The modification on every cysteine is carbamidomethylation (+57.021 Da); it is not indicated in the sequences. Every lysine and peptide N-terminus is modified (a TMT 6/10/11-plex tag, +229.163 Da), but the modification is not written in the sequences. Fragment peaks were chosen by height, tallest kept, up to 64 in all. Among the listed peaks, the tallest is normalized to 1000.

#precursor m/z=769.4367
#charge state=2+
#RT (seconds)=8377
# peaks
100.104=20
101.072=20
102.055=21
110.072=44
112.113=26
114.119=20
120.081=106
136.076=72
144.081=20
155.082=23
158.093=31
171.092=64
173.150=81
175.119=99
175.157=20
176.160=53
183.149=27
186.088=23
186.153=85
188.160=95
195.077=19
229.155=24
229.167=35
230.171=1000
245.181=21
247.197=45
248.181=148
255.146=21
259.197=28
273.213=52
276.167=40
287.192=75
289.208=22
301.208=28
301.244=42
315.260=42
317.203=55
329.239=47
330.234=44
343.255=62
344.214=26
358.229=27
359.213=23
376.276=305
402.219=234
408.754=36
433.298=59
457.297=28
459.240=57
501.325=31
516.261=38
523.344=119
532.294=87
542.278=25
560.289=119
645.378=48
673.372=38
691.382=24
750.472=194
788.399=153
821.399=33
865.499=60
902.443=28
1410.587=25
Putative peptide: GDGTLN[Deamidated]GGIFK
Probability correct: 99%
Also possible: n/a
PTMs: deamidation on N6; Error: +2.3 ppm; Intensity explained: 58%; Bonds covered: 9 of 10; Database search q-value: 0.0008; Order not fixed by the main ion series: none
Ion assignments:
immonium F	120.081
cleaved tag	230.171
a1	259.197
b1	287.192
y1	376.276
b2	402.219
b3	459.240
y2	523.344
a4	532.294
b4-H2O	542.278
b4	560.289
a5	645.378
b5	673.372
y5	750.472
b6	788.399
y6	865.499
b8	902.443

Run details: Organism(s): Emiliania huxleyi. The sample was digested using trypsin. Measured on Q Exactive HF (HCD).